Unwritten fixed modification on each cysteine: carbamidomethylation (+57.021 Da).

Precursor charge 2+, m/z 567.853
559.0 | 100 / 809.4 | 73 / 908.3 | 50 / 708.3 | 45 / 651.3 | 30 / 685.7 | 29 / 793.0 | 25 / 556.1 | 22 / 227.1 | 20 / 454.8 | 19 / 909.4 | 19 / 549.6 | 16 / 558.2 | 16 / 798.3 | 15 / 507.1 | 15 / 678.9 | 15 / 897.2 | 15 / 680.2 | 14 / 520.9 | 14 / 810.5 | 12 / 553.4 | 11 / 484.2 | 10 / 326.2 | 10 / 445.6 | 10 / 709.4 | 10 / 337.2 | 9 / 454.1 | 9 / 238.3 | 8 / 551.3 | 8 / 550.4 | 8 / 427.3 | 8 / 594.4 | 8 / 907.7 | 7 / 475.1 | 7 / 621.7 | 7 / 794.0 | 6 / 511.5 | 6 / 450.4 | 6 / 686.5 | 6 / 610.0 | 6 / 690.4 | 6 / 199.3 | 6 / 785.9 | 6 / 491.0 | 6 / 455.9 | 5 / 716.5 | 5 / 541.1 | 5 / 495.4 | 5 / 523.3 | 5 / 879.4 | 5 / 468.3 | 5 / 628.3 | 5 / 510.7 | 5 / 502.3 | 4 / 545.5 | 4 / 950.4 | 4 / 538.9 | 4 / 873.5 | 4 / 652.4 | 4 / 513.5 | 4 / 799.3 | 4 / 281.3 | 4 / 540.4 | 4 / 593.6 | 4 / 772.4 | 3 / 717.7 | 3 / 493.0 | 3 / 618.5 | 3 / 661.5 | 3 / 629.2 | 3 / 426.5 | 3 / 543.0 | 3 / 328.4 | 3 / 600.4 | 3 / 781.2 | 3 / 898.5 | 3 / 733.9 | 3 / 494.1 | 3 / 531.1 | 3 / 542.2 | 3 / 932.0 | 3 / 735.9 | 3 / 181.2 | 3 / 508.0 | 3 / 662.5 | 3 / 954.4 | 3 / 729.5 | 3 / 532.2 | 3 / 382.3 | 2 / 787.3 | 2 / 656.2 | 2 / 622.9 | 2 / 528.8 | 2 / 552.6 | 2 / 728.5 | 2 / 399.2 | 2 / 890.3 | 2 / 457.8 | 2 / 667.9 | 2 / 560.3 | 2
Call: ILVTGGSGLVGR[Label:13C(6)], near certain
Modifications: a heavy SILAC label on R12; Formula: C43[13C]6H89N15O15; Calculated mass: 1133.6864 Da; Intensity explained: 54%; Bond coverage: 9 of 11; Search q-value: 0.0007; Protein match: GDP-L-fucose synthase (Gfus, P23591); Protein positions: 10-21; Order not shown by the fragments: G8-L9
Peaks accounted for: 559.0 precursor-H2O 2+, 809.4 y(9), 908.3 y(10), 708.3 y(8), 651.3 y(7), 227.1 b(2), 454.8 y(10) 2+, 909.4 y(10) M+1, 798.3 b(9), 507.1 y(5), 897.2 b(10), 810.5 y(9) M+1, 484.2 b(5), 326.2 b(3), 709.4 y(8) M+1, 337.2 y(3), 238.3 y(2), 427.3 b(4), 541.1 b(6), 523.3 b(6)-H2O, 879.4 b(10)-H2O, 628.3 b(7), 652.4 y(7) M+1, 799.3 b(9) M+1, 508.0 y(5) M+1, 954.4 b(11), 399.2 a(4)

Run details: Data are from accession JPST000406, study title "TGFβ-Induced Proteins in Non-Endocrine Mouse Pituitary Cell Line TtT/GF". The sample was sourced from Mus musculus. The sample: strain: TtT/GF; material: cultured cells; silac mix: vehicle (light) and SB431542 TGFβ receptor I inhibitor (heavy); fraction: fraction 22. Proteins were digested with trypsin. The experiment used LTQ Orbitrap as its mass spectrometer. MS2 resolution: low (0.5 m/z tolerance).